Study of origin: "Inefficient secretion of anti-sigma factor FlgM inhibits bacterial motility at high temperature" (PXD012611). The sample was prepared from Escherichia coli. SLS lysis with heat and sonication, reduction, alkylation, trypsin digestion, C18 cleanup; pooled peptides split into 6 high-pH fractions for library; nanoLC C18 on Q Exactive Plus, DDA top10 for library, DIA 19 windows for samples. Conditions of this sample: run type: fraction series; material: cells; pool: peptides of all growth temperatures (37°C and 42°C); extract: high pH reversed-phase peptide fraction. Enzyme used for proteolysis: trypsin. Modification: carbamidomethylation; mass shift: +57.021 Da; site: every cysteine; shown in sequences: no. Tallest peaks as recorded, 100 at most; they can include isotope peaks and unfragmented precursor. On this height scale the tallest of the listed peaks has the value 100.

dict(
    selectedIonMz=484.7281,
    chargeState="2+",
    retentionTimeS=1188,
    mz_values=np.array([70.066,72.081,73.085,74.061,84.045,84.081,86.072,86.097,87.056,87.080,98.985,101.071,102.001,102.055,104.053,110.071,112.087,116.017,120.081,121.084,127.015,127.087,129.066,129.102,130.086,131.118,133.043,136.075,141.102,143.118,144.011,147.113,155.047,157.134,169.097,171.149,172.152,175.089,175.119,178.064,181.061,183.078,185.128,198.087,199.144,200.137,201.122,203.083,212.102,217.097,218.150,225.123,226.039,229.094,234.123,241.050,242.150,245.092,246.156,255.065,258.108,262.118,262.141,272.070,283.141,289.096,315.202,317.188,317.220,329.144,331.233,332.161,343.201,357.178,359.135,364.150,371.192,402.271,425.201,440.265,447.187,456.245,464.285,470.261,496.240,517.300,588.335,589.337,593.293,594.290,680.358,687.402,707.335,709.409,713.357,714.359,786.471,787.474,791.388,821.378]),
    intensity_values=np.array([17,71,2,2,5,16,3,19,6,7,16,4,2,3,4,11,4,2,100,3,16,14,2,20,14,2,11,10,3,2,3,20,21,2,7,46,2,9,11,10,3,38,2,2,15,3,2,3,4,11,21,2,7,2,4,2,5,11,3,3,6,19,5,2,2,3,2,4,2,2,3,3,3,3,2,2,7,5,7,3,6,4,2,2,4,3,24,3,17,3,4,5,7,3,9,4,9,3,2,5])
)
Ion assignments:
y1 147.113
y2 262.141
y3 425.201
y4 496.240
y5 593.293
y6 707.335
y7 821.378
b2 262.118
y1-H2O 129.102
y1-NH3 130.086
b2-NH3 245.092
b3-NH3 359.135
a2 234.123
internal-NPA 283.141
internal-PAY 332.161
internal-PAYD 447.187
imm(P) 70.066
imm(K-NH3) 84.081
imm(N) 87.056
imm(F) 120.081
imm(Y) 136.075
imm(F) iso1 121.084
Hits:
1) FNNPAYDK	99%
Mods: none
Theoretical neutral mass: 967.4399 Da
Error: +1.8 ppm
Intensity explained: 34%
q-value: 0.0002
Protein match: Periplasmic murein peptide-binding protein MppA (mppA, P77348)
Position in protein: 461-468
Order not shown by the fragments: none